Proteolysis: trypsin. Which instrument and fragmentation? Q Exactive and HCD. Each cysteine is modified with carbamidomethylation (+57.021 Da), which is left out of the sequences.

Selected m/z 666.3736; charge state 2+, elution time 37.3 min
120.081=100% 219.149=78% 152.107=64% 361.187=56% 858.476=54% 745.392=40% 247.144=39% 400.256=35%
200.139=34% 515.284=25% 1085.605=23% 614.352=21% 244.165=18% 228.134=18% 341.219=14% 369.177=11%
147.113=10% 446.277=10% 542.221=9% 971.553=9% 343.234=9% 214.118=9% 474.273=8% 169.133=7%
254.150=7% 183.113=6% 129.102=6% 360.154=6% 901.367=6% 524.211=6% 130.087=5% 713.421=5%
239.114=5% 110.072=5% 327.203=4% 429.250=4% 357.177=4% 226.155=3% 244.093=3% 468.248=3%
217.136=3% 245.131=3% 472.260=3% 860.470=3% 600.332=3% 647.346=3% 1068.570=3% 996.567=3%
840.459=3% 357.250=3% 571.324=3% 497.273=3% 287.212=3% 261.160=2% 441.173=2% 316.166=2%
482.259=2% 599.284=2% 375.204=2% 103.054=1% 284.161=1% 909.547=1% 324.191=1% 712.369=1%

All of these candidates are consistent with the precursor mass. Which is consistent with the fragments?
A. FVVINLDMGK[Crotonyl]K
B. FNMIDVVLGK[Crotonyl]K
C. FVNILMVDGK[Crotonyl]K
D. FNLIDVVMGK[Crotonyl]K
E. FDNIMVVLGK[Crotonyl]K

Answer: C
b and y ions matched to peaks: 5 for A, 3 for B, 12 for C, 4 for D and 3 for E.

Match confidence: 99%
Peak labels:
m/z 147.113: y1
m/z 343.234: y2
m/z 400.256: y3
m/z 515.284: y4
m/z 614.352: y5
m/z 745.392: y6
m/z 858.476: y7
m/z 971.553: y8
m/z 1085.605: y9
m/z 247.144: b2
m/z 361.187: b3
m/z 474.273: b4
m/z 129.102: y1-H2O
m/z 130.087: y1-NH3
m/z 497.273: y4-H2O
m/z 840.459: y7-H2O
m/z 1068.570: y9-NH3
m/z 219.149: a2
m/z 446.277: a4
m/z 200.139: internal NI-CO
m/z 214.118: internal VN
m/z 217.136: internal LM-CO
m/z 226.155: internal GK[Crotonyl]-CO
m/z 228.134: internal NI
m/z 245.131: internal LM
m/z 254.150: internal GK[Crotonyl]
m/z 327.203: internal VNI
m/z 341.219: internal NIL
m/z 369.177: internal DGK[Crotonyl]
m/z 468.248: internal VDGK[Crotonyl]
m/z 472.260: internal NILM
m/z 120.081: imm(F)